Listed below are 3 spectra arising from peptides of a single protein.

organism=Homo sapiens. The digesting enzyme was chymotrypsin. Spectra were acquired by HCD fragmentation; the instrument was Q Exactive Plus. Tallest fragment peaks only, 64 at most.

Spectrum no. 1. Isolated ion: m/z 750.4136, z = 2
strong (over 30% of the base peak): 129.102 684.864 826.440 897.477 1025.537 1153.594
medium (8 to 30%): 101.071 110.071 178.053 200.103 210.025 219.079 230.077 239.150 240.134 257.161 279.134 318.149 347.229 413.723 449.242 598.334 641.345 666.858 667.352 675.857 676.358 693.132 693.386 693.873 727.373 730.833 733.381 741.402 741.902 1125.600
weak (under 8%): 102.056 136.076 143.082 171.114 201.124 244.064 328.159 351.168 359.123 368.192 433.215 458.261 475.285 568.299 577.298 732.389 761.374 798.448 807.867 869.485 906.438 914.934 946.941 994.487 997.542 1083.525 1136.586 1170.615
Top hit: RLQAEEVAQQKSL (0.99)
Fragment assignments:
347.229	y(3)
475.285	y(4)
598.334	b(5)
727.373	b(6)
826.440	b(7)
413.723	b(7)++
897.477	b(8)
449.242	b(8)++
1025.537	b(9)
1153.594	b(10)
577.298	b(10)++
641.345	b(11)++
684.864	b(12)++
201.124	y(2)-H2O
458.261	y(4)-NH3
568.299	b(10)-H2O++
675.857	b(12)-H2O++
676.358	b(12)-NH3++
798.448	a(7)
869.485	a(8)
997.542	a(9)
1125.600	a(10)
741.402	p-H2O++
741.902	p-NH3++
171.114	internal VA
200.103	internal QA
257.161	internal QK
328.159	internal AQQ
101.071	immonium Q
102.056	immonium E

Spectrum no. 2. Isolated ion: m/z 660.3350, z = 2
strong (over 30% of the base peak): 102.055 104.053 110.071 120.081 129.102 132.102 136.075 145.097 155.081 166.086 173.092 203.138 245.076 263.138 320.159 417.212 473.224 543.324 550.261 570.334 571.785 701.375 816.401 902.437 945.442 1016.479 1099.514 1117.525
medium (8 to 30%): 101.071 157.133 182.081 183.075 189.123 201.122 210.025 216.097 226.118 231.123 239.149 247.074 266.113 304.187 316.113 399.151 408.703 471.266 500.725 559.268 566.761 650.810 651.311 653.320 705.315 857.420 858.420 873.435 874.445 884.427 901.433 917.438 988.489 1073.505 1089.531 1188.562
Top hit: VRSQVMDEATAL (0.99)
Fragment assignments:
132.102	y(1)
203.138	y(2)
304.187	y(3)
471.266	b(4)
570.334	b(5)
701.375	b(6)
816.401	b(7)
408.703	b(7)++
945.442	b(8)
473.224	b(8)++
1016.479	b(9)
1117.525	b(10)
559.268	b(10)++
1188.562	b(11)
239.149	b(2)-NH3
1099.514	b(10)-H2O
550.261	b(10)-H2O++
988.489	a(9)
1089.531	a(10)
145.097	internal AT-CO
155.081	internal AT-H2O
173.092	internal AT
216.097	internal SQ
245.076	internal DE
247.074	internal MD
316.113	internal DEA
101.071	immonium Q
102.055	immonium E
104.053	immonium M

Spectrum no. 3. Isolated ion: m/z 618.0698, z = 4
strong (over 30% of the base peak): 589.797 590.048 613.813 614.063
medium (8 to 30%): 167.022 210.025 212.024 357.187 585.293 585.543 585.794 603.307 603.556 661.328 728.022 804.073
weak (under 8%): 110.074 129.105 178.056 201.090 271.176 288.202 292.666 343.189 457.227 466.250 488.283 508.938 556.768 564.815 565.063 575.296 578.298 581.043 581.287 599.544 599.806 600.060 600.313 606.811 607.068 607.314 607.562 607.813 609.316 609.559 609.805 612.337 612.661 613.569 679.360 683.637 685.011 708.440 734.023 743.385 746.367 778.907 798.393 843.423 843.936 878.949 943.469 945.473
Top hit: RARAEEAEAQKRQAQEEAERL (0.99)
Fragment assignments:
288.202	y(2)
488.283	y(4)
746.367	y(6)
945.473	y(8)
679.360	y(11)++
743.385	y(12)++
778.907	y(13)++
843.423	y(14)++
878.949	y(15)++
943.469	y(16)++
292.666	b(5)++
357.187	b(6)++
457.227	b(8)++
556.768	b(10)++
466.250	b(12)+++
508.938	b(13)+++
575.296	b(15)+++
661.328	b(17)+++
685.011	b(18)+++
728.022	b(19)+++
271.176	y(2)-NH3
613.569	p-H2O++++
613.813	p-NH3++++
614.063	p-NH3++++ 13C

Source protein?
Plectin (PLEC, Q15149).